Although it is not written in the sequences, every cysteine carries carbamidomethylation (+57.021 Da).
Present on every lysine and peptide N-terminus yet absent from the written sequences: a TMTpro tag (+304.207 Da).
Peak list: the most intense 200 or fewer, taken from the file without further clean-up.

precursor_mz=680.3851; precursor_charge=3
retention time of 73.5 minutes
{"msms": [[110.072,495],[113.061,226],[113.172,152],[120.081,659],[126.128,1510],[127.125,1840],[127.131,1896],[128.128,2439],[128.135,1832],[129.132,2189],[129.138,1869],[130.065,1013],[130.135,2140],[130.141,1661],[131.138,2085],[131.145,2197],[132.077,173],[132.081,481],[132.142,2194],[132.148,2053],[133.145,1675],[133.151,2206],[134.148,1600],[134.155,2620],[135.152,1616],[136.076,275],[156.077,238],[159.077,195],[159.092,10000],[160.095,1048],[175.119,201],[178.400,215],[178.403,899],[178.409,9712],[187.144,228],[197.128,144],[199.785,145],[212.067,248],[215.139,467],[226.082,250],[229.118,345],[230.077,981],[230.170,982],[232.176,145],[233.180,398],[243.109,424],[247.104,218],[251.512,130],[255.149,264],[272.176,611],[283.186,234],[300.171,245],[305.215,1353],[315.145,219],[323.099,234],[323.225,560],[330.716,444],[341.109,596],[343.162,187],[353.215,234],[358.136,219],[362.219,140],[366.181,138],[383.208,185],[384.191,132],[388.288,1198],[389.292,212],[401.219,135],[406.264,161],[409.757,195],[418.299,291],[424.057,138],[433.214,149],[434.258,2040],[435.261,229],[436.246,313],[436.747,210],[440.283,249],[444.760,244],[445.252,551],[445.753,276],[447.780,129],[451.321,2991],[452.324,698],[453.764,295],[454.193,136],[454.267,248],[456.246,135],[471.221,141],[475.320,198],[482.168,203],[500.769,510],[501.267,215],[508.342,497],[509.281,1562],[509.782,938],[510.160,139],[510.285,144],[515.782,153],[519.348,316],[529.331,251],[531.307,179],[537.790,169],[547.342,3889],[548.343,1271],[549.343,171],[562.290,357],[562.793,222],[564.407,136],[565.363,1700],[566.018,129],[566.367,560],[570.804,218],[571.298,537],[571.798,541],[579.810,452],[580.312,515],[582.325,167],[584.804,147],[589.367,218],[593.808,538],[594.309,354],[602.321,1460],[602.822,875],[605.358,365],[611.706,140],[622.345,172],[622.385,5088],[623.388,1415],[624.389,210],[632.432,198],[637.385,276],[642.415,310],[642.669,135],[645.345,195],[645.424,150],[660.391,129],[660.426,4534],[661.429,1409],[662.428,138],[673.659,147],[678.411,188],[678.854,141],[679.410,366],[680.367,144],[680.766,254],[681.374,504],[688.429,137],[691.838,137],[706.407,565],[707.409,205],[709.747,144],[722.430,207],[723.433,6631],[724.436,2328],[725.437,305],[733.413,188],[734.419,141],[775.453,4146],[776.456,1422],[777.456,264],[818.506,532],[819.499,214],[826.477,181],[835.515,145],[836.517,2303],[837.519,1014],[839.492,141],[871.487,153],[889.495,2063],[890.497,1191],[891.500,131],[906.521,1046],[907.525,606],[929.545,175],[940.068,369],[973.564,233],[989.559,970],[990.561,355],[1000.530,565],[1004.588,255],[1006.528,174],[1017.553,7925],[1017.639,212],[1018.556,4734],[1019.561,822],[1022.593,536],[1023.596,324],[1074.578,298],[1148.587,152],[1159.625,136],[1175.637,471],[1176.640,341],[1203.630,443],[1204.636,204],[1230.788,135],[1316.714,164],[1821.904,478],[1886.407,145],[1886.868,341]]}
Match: ELLDNQWLTGNK (confidence 99%)
Theoretical neutral mass: 2038.1344 Da
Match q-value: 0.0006
Species: Homo sapiens
Stretches of unproven order: none
Interpreted peaks: 126.13 -> tag reporter, 127.13 -> tag reporter, 127.13 -> tag reporter, 128.13 -> tag reporter, 128.14 -> tag reporter, 129.13 -> tag reporter, 129.14 -> tag reporter, 130.14 -> tag reporter, 130.14 -> tag reporter, 131.14 -> tag reporter, 131.15 -> tag reporter, 132.14 -> tag reporter, 132.15 -> tag reporter, 133.15 -> tag reporter, 133.15 -> tag reporter, 134.15 -> tag reporter, 134.16 -> tag reporter, 135.15 -> tag reporter, 159.08 -> int(TG), 159.09 -> immonium W, 160.10 -> immonium W isotope, 187.14 -> int(LT-CO), 197.13 -> int(LT-H2O), 215.14 -> int(LT), 229.12 -> int(LD), 230.08 -> int(DN), 243.11 -> int(NQ), 272.18 -> int(WL-CO), 283.19 -> y2++, 300.17 -> int(WL), 305.22 -> intact tag, 315.15 -> int(QW), 343.16 -> int(LDN), 353.22 -> y4-H2O++, 358.14 -> int(DNQ), 362.22 -> y4++, 383.21 -> int(WLT-H2O), 401.22 -> int(WLT), 406.26 -> a1+, 409.76 -> y5-H2O++, 434.26 -> b1+, 435.26 -> b1+ isotope, 451.32 -> y1+, 452.32 -> y1+ isotope, 456.25 -> int(LLDN), 471.22 -> int(LDNQ), 519.35 -> a2+, 529.33 -> b2-H2O+, 547.34 -> b2+, 548.34 -> b2+ isotope, 549.34 -> b2+ 2nd isotope, 565.36 -> y2+, 566.37 -> y2+ isotope, 605.36 -> y3-NH3+, 622.39 -> y3+, 623.39 -> y3+ isotope, 624.39 -> y3+ 2nd isotope, 632.43 -> a3+, 642.42 -> b3-H2O+, 660.43 -> b3+, 661.43 -> b3+ isotope, 662.43 -> b3+ 2nd isotope, 706.41 -> y4-NH3+, 707.41 -> y4-NH3+ isotope, 723.43 -> y4+, 724.44 -> y4+ isotope, 725.44 -> y4+ 2nd isotope, 775.45 -> b4+, 776.46 -> b4+ isotope, 777.46 -> b4+ 2nd isotope, 818.51 -> y5-H2O+, 836.52 -> y5+, 837.52 -> y5+ isotope, 871.49 -> b5-H2O+, 889.50 -> b5+, 890.50 -> b5+ isotope, 891.50 -> b5+ 2nd isotope, 989.56 -> a6+, 990.56 -> a6+ isotope, 1000.53 -> b6-NH3+, 1004.59 -> y6-H2O+, 1017.55 -> b6+, 1018.56 -> b6+ isotope, 1019.56 -> b6+ 2nd isotope, 1022.59 -> y6+, 1023.60 -> y6+ isotope, 1175.64 -> a7+, 1176.64 -> a7+ isotope, 1203.63 -> b7+, 1204.64 -> b7+ isotope, 1316.71 -> b8+

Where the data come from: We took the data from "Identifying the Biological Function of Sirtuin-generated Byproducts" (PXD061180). The material is from Homo sapiens. Sample details: strain: HCT116; material: cell lysate; extract: soluble fraction after 48-58 °C heat gradient; multiplexed treatments: water control, O-acetyl-ADP-ribose, ADP-ribose, nicotinamide, NAD, AMP (1 mM each). The proteins had been digested by trypsin. Acquisition: HCD on Orbitrap Fusion Lumos.